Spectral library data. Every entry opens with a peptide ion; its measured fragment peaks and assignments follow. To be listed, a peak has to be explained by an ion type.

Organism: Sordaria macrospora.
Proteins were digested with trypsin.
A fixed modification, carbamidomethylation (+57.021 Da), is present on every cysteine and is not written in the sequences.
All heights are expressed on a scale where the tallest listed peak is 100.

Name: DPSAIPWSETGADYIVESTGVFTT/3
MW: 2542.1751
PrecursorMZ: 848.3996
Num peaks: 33
185.09 15 a2
203.10 21 y2-H2O
221.11 24 y2
229.12 10 internal-VE
249.12 21 internal-FT
258.14 6 internal-TGV
282.11 23 b3-H2O
284.14 6 internal-PW
300.12 8 b3
345.14 5 internal-TGAD
345.18 5 internal-STGV
350.17 17 y3-H2O
353.15 57 b4-H2O
368.18 7 y3
369.21 5 internal-PSAI
371.16 68 b4
405.21 5 internal-TGVF
456.24 20 a5
466.23 4 b5-H2O
484.24 100 b5
500.22 10 internal-PWSE
506.26 7 y5-H2O
601.26 7 internal-PWSET
694.34 4 y7-H2O
767.37 8 b7
854.40 6 b8
983.45 13 b9
1084.49 10 b10
1141.50 5 b11
1212.54 5 b12
1327.58 44 b13
1490.64 38 b14
1603.70 13 b15
Conf.: high

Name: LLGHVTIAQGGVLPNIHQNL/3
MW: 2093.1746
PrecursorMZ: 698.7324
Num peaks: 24
171.11 6 internal-LG
173.13 7 internal-VT-CO
199.18 11 a2
201.12 6 internal-VT
212.10 6 internal-PN
266.12 8 internal-HQ
325.19 4 internal-LPN
462.24 14 internal-PNIH
511.26 20 y4
520.33 8 b5
590.31 14 internal-PNIHQ
603.36 7 b6-H2O
621.37 11 b6
624.34 5 y5
704.35 6 internal-PNIHQN
716.44 11 b7-H2O
734.46 13 b7
738.39 5 y6
805.49 16 b8
818.42 22 y7-NH3
835.44 100 y7
948.53 17 y8
1030.56 7 b11-NH3
1047.60 49 b11
Conf.: high

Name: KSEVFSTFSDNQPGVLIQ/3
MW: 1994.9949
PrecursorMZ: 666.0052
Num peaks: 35
147.08 100 y1
155.08 23 internal-PG
203.07 2 internal-SD
243.11 2 internal-NQ
254.15 41 internal-PGV
260.16 30 y2
270.18 3 internal-GVL
316.15 4 internal-SEV
317.11 2 internal-SDN
318.14 3 internal-FST-H2O
336.16 2 internal-FST
345.17 3 b3
367.23 31 internal-PGVL
373.25 3 y3
444.25 10 b4
445.16 3 internal-SDNQ
480.32 25 internal-PGVLI
563.31 3 a5
591.31 18 b5
621.79 2 b11²⁺
626.39 34 y6
678.35 6 b6
685.81 11 b12²⁺
754.33 3 b14-NH3²⁺
761.37 10 b7-H2O
779.40 17 b7
908.45 3 b8-H2O
926.46 14 b8
1013.49 6 b9
1110.51 3 b10-H2O
1128.52 24 b10
1352.59 3 b12-H2O
1353.58 10 b12-NH3
1370.62 39 b12
1524.67 4 b14
Conf.: high

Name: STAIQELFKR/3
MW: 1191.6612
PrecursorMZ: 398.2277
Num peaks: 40
84.04 11 imm E-H2O
84.08 3 imm K-NH3
86.10 78 imm L/I
101.07 20 imm Q
102.05 3 imm E
120.08 8 imm F
145.10 11 internal-TA-CO
155.08 6 internal-TA-H2O
157.13 77 internal-AI-CO
161.09 54 a2
171.08 27 b2-H2O
173.09 8 internal-TA
175.12 32 y1
185.13 19 internal-AI
189.09 31 b2
230.11 2 internal-QE-CO
240.10 3 internal-QE-H2O
242.11 12 b3-H2O
242.15 9 internal-IQ
258.11 9 internal-QE
276.17 2 internal-FK
282.19 3 y4²⁺
303.21 14 y2
313.19 7 internal-AIQ
337.70 2 y5-H2O²⁺
392.22 2 prec-H2O³⁺
402.22 28 y6-NH3²⁺
410.74 18 y6²⁺
433.26 2 y3-NH3
442.23 5 internal-AIQE
450.28 35 y3
502.80 24 y8²⁺
563.37 42 y4
674.39 4 y5-H2O
675.37 2 y5-NH3
692.41 85 y5
802.45 81 y6-H2O
803.44 28 y6-NH3
820.47 100 y6
933.54 48 y7
Conf.: high